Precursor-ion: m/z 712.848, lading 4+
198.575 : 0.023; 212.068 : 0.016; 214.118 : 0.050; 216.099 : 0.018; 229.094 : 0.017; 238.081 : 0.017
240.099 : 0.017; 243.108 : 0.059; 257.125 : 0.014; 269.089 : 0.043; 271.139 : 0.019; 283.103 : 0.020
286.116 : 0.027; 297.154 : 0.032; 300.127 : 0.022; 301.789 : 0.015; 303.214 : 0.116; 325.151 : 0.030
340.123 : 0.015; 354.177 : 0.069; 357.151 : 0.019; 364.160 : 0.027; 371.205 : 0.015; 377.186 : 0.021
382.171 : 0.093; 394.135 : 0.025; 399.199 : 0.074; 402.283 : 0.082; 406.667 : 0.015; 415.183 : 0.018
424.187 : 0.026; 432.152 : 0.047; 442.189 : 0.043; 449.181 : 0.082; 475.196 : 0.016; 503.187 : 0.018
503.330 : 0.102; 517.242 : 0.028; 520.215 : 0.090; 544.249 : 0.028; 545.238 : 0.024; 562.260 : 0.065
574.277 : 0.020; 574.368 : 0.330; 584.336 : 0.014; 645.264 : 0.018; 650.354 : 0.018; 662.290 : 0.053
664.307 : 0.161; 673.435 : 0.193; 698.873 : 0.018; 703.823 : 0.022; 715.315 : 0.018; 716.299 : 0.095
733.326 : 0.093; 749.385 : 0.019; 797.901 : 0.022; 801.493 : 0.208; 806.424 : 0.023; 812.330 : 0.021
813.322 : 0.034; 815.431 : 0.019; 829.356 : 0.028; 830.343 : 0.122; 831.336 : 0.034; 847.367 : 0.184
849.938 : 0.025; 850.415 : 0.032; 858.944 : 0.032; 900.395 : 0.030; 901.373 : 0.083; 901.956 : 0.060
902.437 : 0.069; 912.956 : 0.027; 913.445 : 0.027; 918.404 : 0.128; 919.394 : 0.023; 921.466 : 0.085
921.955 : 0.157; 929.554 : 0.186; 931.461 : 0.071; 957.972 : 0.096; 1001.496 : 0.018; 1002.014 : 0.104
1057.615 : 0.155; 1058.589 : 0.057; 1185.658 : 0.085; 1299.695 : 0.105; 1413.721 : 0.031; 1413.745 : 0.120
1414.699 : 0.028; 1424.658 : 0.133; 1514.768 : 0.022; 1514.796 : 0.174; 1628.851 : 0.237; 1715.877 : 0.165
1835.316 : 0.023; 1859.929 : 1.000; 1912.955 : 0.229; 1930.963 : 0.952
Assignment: GQGGVYGNNAAGSSNTNNQQQQVATVKR, near certain, 99%
Monoisotopic mass: 2847.3608 Da
Share of listed intensity explained: 76%
Bond coverage: 23 of 27
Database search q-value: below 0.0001
From protein: Polymer-forming cytoskeletal protein (SMACR_00158, A0A8S8ZL50)
Specificity: one end was not made by the enzyme
Residues whose order the peaks leave open: G1-G3, G7-N8, K27-R28
Peaks accounted for: internal GGV 214.118 | internal NT 216.099 | internal NN 229.094 | b3 243.108 | internal QQ 257.125 | b4-NH3 283.103 | internal GNN 286.116 | b4 300.127 | y2 303.214 | internal NNQ 357.151 | a5 371.205 | b5-NH3 382.171 | b5 399.199 | y3 402.283 | y4 503.330 | b6-H2O 544.249 | b6-NH3 545.238 | b6 562.260 | y5 574.368 | y10-H2O^2 584.336 | y11^2 650.354 | y6 673.435 | y12-NH3^2 698.873 | b8-H2O 715.315 | b8-NH3 716.299 | b8 733.326 | y13-NH3^2 749.385 | y7 801.493 | b9-H2O 829.356 | b9-NH3 830.343 | b9 847.367 | y15-NH3^2 849.938 | y24^3 850.415 | b10-H2O 900.395 | b10-NH3 901.373 | y16^2 901.956 | b10 918.404 | y17-H2O^2 921.466 | y17-NH3^2 921.955 | y8 929.554 | y19^2 1001.496 | y9 1057.615 | y10 1185.658 | y11 1299.695 | y12 1413.745 | y13 1514.796 | y14 1628.851 | y15 1715.877 | y17 1859.929 | y18-H2O 1912.955 | y18 1930.963

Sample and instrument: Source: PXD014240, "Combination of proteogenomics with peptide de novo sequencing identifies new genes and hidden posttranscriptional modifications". Organism(s): Sordaria macrospora. The sample: strain: R19027 (wild type); genotype: wild type; genome: PRJNA391581; material: mycelium; time: 7 days; medium: BMM liquid medium; method: trypsin digestion, pH 8. Digested with trypsin.